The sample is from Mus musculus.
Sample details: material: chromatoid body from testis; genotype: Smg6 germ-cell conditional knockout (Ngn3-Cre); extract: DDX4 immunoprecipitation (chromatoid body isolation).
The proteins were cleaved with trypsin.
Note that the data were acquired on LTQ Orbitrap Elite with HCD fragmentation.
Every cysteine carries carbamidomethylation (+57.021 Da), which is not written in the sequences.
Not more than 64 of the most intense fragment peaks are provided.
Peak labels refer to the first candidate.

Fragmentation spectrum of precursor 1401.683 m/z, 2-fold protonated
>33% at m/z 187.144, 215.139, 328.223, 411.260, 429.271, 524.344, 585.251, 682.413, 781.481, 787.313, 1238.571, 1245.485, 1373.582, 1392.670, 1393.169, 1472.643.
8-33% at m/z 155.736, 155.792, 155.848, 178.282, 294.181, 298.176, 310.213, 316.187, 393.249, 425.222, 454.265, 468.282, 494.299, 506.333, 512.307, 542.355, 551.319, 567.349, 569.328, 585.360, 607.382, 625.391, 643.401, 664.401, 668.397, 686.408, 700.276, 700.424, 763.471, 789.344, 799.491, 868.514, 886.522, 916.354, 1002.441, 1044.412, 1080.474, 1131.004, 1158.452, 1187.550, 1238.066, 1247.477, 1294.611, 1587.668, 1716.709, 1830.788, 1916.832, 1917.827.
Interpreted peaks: 187.14 [a2+], 215.14 [b2+], 294.18 [y2+], 298.18 [int(TLT-H2O)], 310.21 [b3-H2O+], 316.19 [int(TLT)], 328.22 [b3+], 411.26 [b4-H2O+], 425.22 [y3+], 429.27 [b4+], 524.34 [b5-H2O+], 542.36 [b5+], 585.25 [y4+], 625.39 [b6-H2O+], 643.40 [b6+], 682.41 [b7-H2O+], 700.28 [y5+], 700.42 [b7+], 781.48 [b8-H2O+], 787.31 [y6+], 799.49 [b8+], 868.51 [b9-H2O+], 886.52 [b9+], 916.35 [y7+], 1002.44 [y17++], 1044.41 [y8+], 1080.47 [y19++], 1131.00 [y20++], 1158.45 [y9+], 1187.55 [y21++], 1238.07 [y22++], 1238.57 [y22++ M+1], 1245.49 [y10+], 1294.61 [y23++], 1373.58 [y11+], 1392.67 [precursor-H2O++], 1393.17 [precursor-NH3++], 1472.64 [y12+], 1587.67 [y13+], 1716.71 [y14+], 1916.83 [y16+], 1917.83 [y16+ M+1]
Proposed sequence: TILTLTGVSSLEDVKSNQESDCMFK - 0.99
Modified residues: only the fixed ones | Elemental formula: C118H196N30O44S2 | Theoretical neutral mass: 2801.3463 Da | Intensity explained: 81% | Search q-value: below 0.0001 | Source protein: Glycerol-3-phosphate phosphatase (Pgp, Q8CHP8) | Precursor neutral mass: 2801.351 Da | Order not shown by the fragments: T1-I2, S10-L11, F24-K25